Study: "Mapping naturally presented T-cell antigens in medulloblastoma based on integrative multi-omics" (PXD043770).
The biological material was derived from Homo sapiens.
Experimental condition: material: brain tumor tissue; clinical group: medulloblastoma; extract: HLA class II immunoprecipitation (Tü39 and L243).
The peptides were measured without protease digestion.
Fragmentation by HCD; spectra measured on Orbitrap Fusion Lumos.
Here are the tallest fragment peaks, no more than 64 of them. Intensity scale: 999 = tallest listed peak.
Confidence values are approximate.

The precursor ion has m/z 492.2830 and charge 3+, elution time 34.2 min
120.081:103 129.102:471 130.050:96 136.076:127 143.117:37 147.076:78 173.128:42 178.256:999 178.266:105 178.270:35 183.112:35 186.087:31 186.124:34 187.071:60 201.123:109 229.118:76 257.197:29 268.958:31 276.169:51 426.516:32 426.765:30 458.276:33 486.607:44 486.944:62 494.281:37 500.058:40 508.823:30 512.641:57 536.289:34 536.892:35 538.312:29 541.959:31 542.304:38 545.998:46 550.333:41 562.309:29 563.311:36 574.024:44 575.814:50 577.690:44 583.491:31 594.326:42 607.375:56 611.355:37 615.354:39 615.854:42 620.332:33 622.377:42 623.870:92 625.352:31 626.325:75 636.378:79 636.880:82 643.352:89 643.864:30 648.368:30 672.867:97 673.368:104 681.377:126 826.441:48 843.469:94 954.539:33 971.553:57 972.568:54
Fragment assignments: y6+ = 643.352, y8+ +TV = 843.469, y9+ +K = 971.553, y10++ +K = 550.333, y11++ +F = 623.870, y12++ +D = 681.377, b2+ +LD = 229.118, b9++ = 538.312, b11++ +PV = 636.378, y2-H2O+ = 186.087, y2-NH3+ = 187.071, y6-NH3+ = 626.325, y8-NH3+ = 826.441, y9-NH3+ = 954.539, y12-NH3++ = 672.867, b5-NH3+ = 615.354, a2+ = 201.123, p-NH3+++ = 486.607, immonium F = 120.081, p-NH3+++ 13C = 486.944, b11++ 13C = 636.880, y12-NH3++ 13C = 673.368
Sequence: LDFKKTVSRPVQG
Reliability: 0.99
PTMs: none
Calculated monoisotopic mass: 1473.8304 Da
Precursor mass error: -2.2 ppm
Share of listed intensity explained: 33%
Bond coverage: 8 of 12
From protein: Hemicentin-1 (HMCN1, Q96RW7)
Position in protein: 329-341
Order taken from the database: T6-V7, S8-R9, P10-V11, Q12-G13